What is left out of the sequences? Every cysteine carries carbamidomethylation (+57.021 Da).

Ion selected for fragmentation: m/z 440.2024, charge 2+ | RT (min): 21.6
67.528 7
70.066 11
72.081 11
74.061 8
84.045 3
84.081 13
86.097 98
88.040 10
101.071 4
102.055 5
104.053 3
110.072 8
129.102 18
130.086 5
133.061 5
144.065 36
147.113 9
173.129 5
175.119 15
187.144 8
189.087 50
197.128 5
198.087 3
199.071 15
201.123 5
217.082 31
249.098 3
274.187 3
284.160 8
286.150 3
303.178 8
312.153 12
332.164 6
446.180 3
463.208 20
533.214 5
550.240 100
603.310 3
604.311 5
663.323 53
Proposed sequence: DTLSCQR
P(correct): 0.99
Mods: only the fixed ones | Chemical formula: C33H58N12O14S | Theoretical neutral mass: 878.3916 Da | Precursor mass error: -1.6 ppm | Explained intensity: 73% | Backbone bonds with an ion: 5 of 6 | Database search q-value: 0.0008 | Residues the ladder does not order: D1-T2
What each peak is: 74.061: immonium T | 84.045: immonium Q-NH3 | 86.097: immonium L/I | 88.040: a1 | 101.071: immonium Q | 173.129: internal LS-CO | 175.119: y1 | 189.087: a2 | 199.071: b2-H2O | 201.123: internal LS | 217.082: b2 | 286.150: y2-NH3 | 303.178: y2 | 312.153: b3-H2O | 332.164: y5^2 | 446.180: y3-NH3 | 463.208: y3 | 533.214: y4-NH3 | 550.240: y4 | 663.323: y5

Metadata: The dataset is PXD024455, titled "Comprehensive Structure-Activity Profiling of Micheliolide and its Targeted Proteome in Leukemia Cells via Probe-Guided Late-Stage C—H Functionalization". Sample: Homo sapiens. The sample: strain: M9-ENL1; material: cell lysate; extract: neutravidin pull-down with biotinylated micheliolide probe. Proteins were cut into peptides with trypsin. Fragment spectra were generated by HCD and measured on Q Exactive Plus.